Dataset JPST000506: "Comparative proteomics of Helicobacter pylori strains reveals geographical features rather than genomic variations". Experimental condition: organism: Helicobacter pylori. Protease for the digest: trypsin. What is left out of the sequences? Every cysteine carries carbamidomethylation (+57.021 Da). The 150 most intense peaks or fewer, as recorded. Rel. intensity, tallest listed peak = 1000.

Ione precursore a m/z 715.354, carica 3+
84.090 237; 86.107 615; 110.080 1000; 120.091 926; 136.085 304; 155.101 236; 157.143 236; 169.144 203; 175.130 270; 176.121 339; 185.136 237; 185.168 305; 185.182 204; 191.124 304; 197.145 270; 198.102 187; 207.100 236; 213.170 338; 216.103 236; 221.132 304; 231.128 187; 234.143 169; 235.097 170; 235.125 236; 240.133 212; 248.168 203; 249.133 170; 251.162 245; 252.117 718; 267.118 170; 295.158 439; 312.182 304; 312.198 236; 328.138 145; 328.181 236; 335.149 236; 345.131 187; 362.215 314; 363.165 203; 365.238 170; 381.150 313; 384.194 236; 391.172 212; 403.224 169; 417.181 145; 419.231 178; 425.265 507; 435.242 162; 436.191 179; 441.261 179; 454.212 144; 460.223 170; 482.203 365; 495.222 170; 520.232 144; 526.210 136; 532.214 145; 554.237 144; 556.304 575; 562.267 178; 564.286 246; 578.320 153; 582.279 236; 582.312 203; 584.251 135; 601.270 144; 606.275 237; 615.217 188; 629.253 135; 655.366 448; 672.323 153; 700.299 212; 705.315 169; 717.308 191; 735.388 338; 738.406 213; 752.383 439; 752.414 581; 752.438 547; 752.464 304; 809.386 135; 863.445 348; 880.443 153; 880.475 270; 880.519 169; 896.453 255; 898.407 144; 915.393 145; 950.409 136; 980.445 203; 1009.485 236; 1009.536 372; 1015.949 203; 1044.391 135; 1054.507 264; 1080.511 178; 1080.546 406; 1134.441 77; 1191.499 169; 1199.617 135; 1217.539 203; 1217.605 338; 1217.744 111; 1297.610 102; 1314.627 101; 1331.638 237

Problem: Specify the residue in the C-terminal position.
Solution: Arginine (R)

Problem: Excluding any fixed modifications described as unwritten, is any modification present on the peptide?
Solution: No modification to report.

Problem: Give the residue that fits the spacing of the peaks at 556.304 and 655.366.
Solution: The gap amounts to 99.062; the matching residue is valine (V) at residue mass 99.068.

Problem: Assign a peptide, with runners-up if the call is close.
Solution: {"LAFTNEHNHAEQPVMIHR": "99%"}

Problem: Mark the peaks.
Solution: 312.182: y2, 328.181: y5^2, 425.265: y3, 556.304: y4, 655.366: y5, 735.388: y6-NH3, 752.414: y6, 863.445: y7-NH3, 880.475: y7, 898.407: y15-NH3^2, 980.445: y16^2, 1009.536: y8, 1080.546: y9, 1199.617: y10-H2O, 1217.605: y10, 1314.627: y11-NH3, 1331.638: y11

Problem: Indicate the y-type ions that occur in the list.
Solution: y2, y3, y4, y5, y6, y7, y8, y9, y10, y11 and y16.

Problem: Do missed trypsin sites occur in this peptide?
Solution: No missed sites.

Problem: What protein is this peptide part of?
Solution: Threonine--tRNA ligase (thrS, A0AB36S321, Helicobacter pylori), residues 470 to 487.

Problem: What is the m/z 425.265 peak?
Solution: Assignment for m/z 425.265: y3, i.e. the last 3 residues (IHR), charge 1+.